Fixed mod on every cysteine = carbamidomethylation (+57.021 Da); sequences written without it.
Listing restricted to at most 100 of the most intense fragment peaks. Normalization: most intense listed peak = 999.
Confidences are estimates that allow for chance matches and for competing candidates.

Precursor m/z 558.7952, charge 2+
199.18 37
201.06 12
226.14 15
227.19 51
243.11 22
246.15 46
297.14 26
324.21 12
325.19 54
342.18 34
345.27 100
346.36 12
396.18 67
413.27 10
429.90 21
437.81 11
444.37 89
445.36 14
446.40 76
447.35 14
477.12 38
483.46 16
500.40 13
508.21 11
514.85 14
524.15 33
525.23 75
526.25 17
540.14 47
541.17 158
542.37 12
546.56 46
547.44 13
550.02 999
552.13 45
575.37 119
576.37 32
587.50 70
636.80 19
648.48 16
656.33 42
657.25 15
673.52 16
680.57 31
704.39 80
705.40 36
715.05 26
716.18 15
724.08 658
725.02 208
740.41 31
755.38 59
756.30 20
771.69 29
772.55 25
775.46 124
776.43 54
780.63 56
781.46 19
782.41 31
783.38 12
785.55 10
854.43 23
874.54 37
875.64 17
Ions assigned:
* 550.02 = p-H2O++
* 775.46 = y7
* 575.37 = y5
* 345.27 = y3
* 444.37 = y4
* 704.39 = y6
* 525.23 = b5-NH3
* 396.18 = b4-NH3
* 755.38 = b7-NH3
* 776.43 = y7 M+1
* 325.19 = b3-NH3
* 246.15 = y2
* 656.33 = b6-NH3
* 874.54 = y8
* 705.40 = y6 M+1
* 342.18 = b3
* 576.37 = y5 M+1
* 854.43 = b8-NH3
* 243.11 = b2
* 756.30 = b7-NH3 M+1
* 526.25 = b5-NH3 M+1
* 875.64 = y8 M+1
* 657.25 = b6-NH3 M+1
* 445.36 = y4 M+1
Best candidate: QNVAEMVVAR [99%]
Modified residues: none
Chemical formula: C46H81N15O15S
Precursor mass error: +0.1 ppm
Matched intensity: 52%
Cleavages seen: 7 of 9
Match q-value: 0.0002
From protein: Uncharacterized protein (CHLRE_11g477850v5, A0A2K3D8G2)
Residues: 504-513
Taxon: Chlamydomonas reinhardtii
Neutral mass: 1115.576 Da
Residues the ladder does not order: Q1-N2, A9-R10

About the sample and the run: Organism: Chlamydomonas reinhardtii. Sample conditions: run type: fraction series; strain: UTEX 2337 (cell wall-less); material: whole cells; extract: nuclear extract (CelLytic PN kit); method: size exclusion fractionation (BioSep-SEC-s4000), Orbitrap Fusion; fraction: 27. The digestion used trypsin. Fragments were measured at unit resolution, so match them within 0.5 m/z.